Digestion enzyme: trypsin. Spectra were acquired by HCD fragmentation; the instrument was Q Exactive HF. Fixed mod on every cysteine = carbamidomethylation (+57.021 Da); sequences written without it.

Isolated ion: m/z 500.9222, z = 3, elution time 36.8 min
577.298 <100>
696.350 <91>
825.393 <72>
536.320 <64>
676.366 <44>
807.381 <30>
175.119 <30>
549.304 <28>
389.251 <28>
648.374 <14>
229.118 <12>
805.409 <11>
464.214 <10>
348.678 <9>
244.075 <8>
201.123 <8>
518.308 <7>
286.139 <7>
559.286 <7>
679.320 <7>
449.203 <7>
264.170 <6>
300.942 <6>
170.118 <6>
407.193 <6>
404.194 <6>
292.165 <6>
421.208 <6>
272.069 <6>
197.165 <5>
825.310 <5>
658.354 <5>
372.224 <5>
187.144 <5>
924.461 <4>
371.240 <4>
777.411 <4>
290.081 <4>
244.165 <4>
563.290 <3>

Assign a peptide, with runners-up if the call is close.
- KYDGIVECFK[hydroxyisobutyryl]R, 90%

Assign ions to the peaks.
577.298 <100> [b5]
696.350 <91> [y4]
825.393 <72> [y5]
536.320 <64> [y3]
676.366 <44> [b6]
807.381 <30> [y5-H2O]
175.119 <30> [y1]
549.304 <28> [a5]
389.251 <28> [y2]
648.374 <14> [a6]
229.118 <12> [internal VE]
805.409 <11> [b7]
464.214 <10> [b4]
348.678 <9> [y4²⁺]
244.075 <8> [?]
201.123 <8> [internal VE-CO]
518.308 <7> [y3-H2O]
286.139 <7> [internal DGI]
559.286 <7> [b5-H2O]
679.320 <7> [y4-NH3]
449.203 <7> [internal YDGI]
264.170 <6> [a2]
300.942 <6> [?]
170.118 <6> [?]
407.193 <6> [b3]
404.194 <6> [y5-H2O²⁺]
292.165 <6> [b2]
421.208 <6> [?]
272.069 <6> [internal EC-H2O]
197.165 <5> [?]
825.310 <5> [?]
658.354 <5> [b6-H2O]
372.224 <5> [y2-NH3]
187.144 <5> [?]
924.461 <4> [y6]
371.240 <4> [y2-H2O]
777.411 <4> [a7]
290.081 <4> [internal EC]
244.165 <4> [?]
563.290 <3> [?]